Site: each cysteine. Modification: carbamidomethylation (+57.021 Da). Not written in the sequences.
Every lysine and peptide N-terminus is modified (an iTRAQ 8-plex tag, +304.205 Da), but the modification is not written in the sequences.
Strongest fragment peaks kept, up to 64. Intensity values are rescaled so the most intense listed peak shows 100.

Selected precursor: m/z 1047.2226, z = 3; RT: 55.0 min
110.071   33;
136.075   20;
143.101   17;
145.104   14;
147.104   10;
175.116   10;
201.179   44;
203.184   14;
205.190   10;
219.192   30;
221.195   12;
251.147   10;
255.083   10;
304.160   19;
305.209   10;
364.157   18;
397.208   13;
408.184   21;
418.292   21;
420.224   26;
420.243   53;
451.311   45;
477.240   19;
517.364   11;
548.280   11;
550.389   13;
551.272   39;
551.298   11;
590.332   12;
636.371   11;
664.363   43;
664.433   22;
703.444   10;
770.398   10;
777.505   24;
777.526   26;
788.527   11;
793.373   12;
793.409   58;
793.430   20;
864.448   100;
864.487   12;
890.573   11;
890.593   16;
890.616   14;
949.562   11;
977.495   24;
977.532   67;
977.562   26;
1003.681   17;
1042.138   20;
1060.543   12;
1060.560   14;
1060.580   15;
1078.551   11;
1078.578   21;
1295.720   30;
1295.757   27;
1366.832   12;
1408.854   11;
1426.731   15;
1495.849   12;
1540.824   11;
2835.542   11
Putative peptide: DMLEAITFSNLYAPEHLIINVK
Probability: 0.99
Alternative assignments: none in contention
Modified residues: only the fixed ones
Error: -25.1 ppm
Matched intensity: 47%
Bonds covered: 15 of 21
Neutral mass: 3138.646 Da
Stretches of unproven order: F8-N10, L11-A13, P14-H16
Identified fragments: 110.07 imm(H) | 136.08 imm(Y) | 420.24 b1 | 451.31 y1 | 550.39 y2 | 551.27 b2 | 590.33 internal-PEHLI | 636.37 a3 | 664.36 b3 | 664.43 y3 | 777.51 y4 | 793.41 b4 | 864.45 b5 | 890.59 y5 | 977.53 b6 | 1003.68 y6 | 1060.56 b7-H2O | 1078.58 b7 | 1366.83 y9 | 1426.73 b10

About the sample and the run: Sample species: Arachis hypogaea. The protein sample was treated with trypsin for digestion. Instrument | TripleTOF 5600.